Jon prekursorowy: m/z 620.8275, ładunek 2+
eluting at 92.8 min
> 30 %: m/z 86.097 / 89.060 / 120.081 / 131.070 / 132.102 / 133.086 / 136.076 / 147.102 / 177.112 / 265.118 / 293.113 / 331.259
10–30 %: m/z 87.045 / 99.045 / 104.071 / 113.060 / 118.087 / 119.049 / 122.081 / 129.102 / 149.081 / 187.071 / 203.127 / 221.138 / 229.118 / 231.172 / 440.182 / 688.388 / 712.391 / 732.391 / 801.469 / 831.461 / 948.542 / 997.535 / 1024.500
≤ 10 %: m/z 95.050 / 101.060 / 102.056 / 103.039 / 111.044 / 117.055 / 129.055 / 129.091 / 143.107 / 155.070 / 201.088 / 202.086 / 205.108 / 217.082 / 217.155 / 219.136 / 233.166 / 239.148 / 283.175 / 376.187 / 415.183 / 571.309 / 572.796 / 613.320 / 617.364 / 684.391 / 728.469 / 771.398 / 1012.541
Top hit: YEFLDKLDVV
ID confidence: near certain, 99%
Other contenders: none in contention
Mods: none
Theoretical neutral mass: 1239.6387 Da
From protein: 26S proteasome non-ATPase regulatory subunit 3 (PSMD3, O43242)
Protein positions: 218-227
Order not fixed by the main ion series: Y1-E2, D5-D8
Interpreted peaks: 86.097 imm. L/I; 136.076 imm. Y; 265.118 a2; 293.113 b2; 120.081 imm. F; 1024.500 b8; 948.542 y8; 118.087 y1; 688.388 y6; 440.182 b3; 801.469 y7; 376.187 int(FLD); 102.056 imm. E; 217.155 y2

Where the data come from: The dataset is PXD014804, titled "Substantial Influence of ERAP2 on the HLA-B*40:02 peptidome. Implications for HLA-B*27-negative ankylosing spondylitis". The sample is from Homo sapiens. Experimental condition: strain: HMy2.C1R transfected with HLA-B*40:02; material: B lymphoblastoid cells; extract: HLA class I-bound peptides (W6/32 immunoaffinity, acid elution). The samples were not digested with a protease. The measurements used Q Exactive as the mass spectrometer and HCD for fragmentation.